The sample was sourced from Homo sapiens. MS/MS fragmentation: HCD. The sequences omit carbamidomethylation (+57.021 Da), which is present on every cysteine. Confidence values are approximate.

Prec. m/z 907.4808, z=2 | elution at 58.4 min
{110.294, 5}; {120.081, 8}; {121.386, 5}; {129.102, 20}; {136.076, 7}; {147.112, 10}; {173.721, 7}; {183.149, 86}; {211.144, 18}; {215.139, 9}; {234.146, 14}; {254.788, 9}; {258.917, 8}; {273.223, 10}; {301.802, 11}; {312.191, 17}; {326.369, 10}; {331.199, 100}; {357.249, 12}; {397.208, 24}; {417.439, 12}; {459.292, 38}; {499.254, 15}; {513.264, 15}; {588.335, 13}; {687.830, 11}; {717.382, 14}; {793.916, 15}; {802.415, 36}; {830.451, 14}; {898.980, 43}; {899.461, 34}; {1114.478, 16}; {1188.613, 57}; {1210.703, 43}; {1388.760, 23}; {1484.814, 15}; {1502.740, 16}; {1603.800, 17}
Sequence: PITNSLTQELQ(+0.98)EKPSK
Confidence: secure, 98%
Matched intensity: 64%
Fragment annotation: 147.11: y1 +K | 234.15: y2 +S | 331.20: y3 +P | 459.29: y4 +K | 588.34: y5 +E | 717.38: y6 +Q(+0.98) | 830.45: y7 +L | 1188.61: y10 +TQE | 1502.74: y13 +NSL | 1603.80: y14 +T | 802.42: y14 2+ | 211.14: b2 +PI | 312.19: b3 +T | 513.26: b5 +NS | 129.10: y1-H2O | 183.15: a2 | 898.98: p-NH3 2+ | 215.14: internal IT